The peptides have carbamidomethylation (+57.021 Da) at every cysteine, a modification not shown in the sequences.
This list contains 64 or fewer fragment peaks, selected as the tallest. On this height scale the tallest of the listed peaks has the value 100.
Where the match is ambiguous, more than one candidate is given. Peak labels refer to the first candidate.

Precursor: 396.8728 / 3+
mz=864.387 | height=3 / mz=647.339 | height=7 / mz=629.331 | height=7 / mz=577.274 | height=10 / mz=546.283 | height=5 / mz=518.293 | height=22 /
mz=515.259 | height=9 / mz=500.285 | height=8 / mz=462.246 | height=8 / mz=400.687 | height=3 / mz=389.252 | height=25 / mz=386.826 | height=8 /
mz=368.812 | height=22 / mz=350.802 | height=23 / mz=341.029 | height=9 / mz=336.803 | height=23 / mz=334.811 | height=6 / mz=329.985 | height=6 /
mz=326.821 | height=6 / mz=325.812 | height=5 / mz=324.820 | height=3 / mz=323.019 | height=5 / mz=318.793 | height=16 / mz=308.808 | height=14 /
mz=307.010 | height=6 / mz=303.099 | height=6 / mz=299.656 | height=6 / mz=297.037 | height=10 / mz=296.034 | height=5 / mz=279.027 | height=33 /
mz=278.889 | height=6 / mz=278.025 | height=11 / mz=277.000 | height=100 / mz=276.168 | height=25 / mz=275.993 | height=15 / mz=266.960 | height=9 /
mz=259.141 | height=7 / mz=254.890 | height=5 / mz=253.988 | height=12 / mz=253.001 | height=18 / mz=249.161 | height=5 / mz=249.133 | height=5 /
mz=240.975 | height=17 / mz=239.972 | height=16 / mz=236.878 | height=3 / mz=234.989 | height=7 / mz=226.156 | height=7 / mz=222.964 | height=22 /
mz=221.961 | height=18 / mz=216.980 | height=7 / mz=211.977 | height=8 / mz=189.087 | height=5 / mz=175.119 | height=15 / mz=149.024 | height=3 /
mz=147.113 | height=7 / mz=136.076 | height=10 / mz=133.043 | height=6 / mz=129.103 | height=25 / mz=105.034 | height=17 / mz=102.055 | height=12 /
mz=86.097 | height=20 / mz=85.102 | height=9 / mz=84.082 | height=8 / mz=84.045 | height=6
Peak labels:
| m/z | ion |
|---|---|
| 389.252 | y3 |
| 276.168 | y2 |
| 518.293 | y4 |
| 86.097 | L/I immonium |
| 175.119 | y1 |
| 102.055 | E immonium |
| 84.082 | K-NH3 immonium |
| 500.285 | y4-H2O |
| 226.156 | b2 |
| 647.339 | y5 |
| 629.331 | y5-H2O |
| 259.141 | y2-NH3 |
| 133.043 | C(cam) immonium |
| 84.045 | E-H2O immonium |
| 546.283 | y9(2+) |
| 400.687 | b7(2+) |
| 864.387 | y7 |
Putative IDs:
* PKVGCEEITR (secure)
PTMs: only the fixed ones
Intensity explained: 24%
From protein: Uncharacterized protein (Tc00.1047053510121.190, Q4DQ10)
Taxon: Trypanosoma cruzi
Cleavage: one end was not made by the enzyme

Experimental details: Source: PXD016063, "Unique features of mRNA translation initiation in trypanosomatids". Organisms in this study: Leishmania tarentolae and Trypanosoma cruzi strain CL Brener. The protease used was trypsin. Acquisition was done on Q Exactive.